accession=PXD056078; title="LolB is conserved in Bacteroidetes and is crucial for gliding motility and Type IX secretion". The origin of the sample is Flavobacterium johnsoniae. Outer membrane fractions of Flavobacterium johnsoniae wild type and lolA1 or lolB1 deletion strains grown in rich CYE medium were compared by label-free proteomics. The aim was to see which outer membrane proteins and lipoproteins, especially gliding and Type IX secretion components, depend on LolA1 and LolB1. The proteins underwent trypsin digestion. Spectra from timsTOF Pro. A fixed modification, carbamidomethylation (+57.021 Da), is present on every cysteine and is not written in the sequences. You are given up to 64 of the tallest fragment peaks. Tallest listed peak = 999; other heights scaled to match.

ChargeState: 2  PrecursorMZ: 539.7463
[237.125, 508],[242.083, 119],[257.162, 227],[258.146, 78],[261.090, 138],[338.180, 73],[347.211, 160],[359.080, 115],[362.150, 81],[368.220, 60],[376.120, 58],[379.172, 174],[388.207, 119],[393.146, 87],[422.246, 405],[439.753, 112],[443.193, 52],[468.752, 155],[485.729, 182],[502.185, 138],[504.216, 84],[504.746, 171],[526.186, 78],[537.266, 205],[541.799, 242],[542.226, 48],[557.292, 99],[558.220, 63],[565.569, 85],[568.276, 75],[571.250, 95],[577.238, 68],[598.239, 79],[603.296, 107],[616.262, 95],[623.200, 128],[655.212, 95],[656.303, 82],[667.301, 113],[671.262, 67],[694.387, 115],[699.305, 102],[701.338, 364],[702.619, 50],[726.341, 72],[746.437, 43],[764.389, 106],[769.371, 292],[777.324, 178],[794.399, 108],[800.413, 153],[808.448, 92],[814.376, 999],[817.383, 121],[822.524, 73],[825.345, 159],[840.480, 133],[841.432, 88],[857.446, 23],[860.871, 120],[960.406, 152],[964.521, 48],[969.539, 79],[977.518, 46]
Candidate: TYNYDFQK
Match confidence: probable
Chemical formula: C50H67N11O16
Matched intensity: 30%
Cleavages seen: 3 of 7
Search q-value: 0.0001
Precursor neutral mass: 1077.478 Da
Matched peaks:
422.246  y3+
537.266  y4+
814.376  y6+
542.226  b4+
257.162  y2-H2O+
258.146  y2-NH3+
960.406  y7-NH3+
237.125  a2+